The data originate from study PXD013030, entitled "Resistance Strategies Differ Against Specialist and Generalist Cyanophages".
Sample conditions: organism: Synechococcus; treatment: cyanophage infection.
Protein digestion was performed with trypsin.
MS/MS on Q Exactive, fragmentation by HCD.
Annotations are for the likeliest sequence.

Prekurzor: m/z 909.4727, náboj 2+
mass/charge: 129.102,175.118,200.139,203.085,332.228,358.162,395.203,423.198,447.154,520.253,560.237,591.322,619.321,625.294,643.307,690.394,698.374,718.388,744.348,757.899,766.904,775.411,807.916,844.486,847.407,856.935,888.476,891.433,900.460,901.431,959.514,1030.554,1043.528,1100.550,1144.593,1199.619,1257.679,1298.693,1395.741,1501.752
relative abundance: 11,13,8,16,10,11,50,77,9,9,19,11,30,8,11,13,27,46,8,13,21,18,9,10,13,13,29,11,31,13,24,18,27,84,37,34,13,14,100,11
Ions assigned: y1 +R 175.12, y7 847.41, y9 +PV 1043.53, y10 +G 1100.55, y11 +V 1199.62, y12 +V 1298.69, y13 +P 1395.74, y13++ 698.37, y14++ +H 766.90, b4 423.20, b5 +P 520.25, b6 +V 619.32, b7 +V 718.39, b8 +G 775.41, y14-H2O++ 757.90, a4 395.20, a6 591.32, a7 690.39, prec-H2O++ 900.46
Possible sequences: {"LGDHPVVGPVGMQELNR": "near certain"}
Chemical formula: C78H128N24O24S
Precursor error: +3.0 ppm
Intensity explained: 68%
Measured neutral mass: 1816.931 Da
Order not shown by the fragments: L1-D3, P9-V10, G11-N16
Probably co-isolated: MAIDEINAAGGVEVDGKK, 2+, precursor 908.96. Ions: b2 203.09, y3 332.23, b5 560.24, y9 888.48, y10 959.51, y11 1030.55, y12 1144.59, y13 1257.68, y15 1501.75